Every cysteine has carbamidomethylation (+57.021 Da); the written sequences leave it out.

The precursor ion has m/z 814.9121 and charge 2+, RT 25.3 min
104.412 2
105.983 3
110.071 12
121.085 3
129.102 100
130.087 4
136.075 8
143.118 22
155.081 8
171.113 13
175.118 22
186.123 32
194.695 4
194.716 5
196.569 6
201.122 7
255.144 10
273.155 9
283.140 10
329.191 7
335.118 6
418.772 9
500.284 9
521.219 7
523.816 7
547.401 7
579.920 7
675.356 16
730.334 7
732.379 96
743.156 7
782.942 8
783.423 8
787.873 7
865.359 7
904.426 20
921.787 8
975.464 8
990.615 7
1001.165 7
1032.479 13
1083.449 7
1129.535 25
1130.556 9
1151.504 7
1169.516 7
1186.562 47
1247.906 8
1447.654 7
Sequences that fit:
1. GISGKGPGAGDGPGGAFAR (99%)
Chemical formula: C69H109N23O23 | Precursor mass error: +1.8 ppm | Bonds covered: 9 of 18
Labelled peaks: y1 at 175.118 | y7 at 675.356 | y8 at 732.379 | y10 at 904.426 | y11 at 975.464 | y12 at 1032.479 | y13 at 1129.535 | y14 at 1186.562 | b2 at 171.113 | b6 at 500.284 | a2 at 143.118 | GP internal at 155.081 | GK internal at 186.123 | IS internal at 201.122 | SGK-H2O internal at 255.144 | SGK internal at 273.155 | GPGA internal at 283.140

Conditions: The sample: run type: standard. Fragmentation was carried out by HCD. Source: synthetic peptides.